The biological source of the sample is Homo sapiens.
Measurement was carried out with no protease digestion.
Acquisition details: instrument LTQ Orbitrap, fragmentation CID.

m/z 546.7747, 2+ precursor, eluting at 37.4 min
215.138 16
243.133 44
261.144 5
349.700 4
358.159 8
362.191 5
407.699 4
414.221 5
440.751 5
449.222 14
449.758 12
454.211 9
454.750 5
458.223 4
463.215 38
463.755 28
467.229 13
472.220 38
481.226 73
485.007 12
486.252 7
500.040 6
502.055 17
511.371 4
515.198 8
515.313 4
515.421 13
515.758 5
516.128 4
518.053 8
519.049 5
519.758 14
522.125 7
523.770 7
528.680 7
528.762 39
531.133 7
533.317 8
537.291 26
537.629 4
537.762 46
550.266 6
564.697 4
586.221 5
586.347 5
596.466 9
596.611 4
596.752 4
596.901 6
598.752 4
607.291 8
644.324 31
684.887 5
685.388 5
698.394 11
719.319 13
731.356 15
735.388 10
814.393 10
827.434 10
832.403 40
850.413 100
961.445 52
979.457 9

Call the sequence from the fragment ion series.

Neutral mass 1091.535 Da (precursor m/z 546.7747, 2+).

y ladder from the C-terminus, baseline water + proton = 19.018:
y2 261.144: +242.126 = a gap, perhaps E + L/I, or K + N
y3 362.191: +101.047 = T
y4 449.222: +87.031 = S
y5 550.266: +101.044 = T
y6 607.291: +57.025 = G
y7 735.388: +128.097 = K
y8 850.413: +115.025 = D
y9 979.457: +129.044 = E
Delta (MH+ - last y): 113.09 = L/I

b series, N-terminal end first, starting from the mass of a proton (1.007):
b2 243.133: +242.126 = a gap, perhaps E + L/I, or K + N
b3 358.159: +115.026 = D
b4 486.252: +128.093 = K
b6 644.324: +158.072 = a gap, perhaps A + S, or G + T
b7 731.356: +87.032 = S
b8 832.403: +101.047 = T
b9 961.445: +129.042 = E
Remainder from the last b ion to MH+ minus water: 113.09 = L/I

Record: peptide LEDKGTSTEL, matched; mass 1091.535 Da, calculated. Note that the steps do not separate L from I.

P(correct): 99%
Annotated peaks: 850.41 = y8; 481.23 = b9^2; 961.45 = b9; 537.76 = precursor-18^2; 243.13 = b2; 832.40 = b8; 472.22 = b9-18^2; 644.32 = b6; 215.14 = a2; 731.36 = b7; 449.22 = y4; 814.39 = b8-18; 735.39 = y7; 979.46 = y9; 607.29 = y6; 358.16 = b3; 486.25 = b4; 550.27 = y5; 261.14 = y2; 362.19 = y3; 407.70 = b8-18^2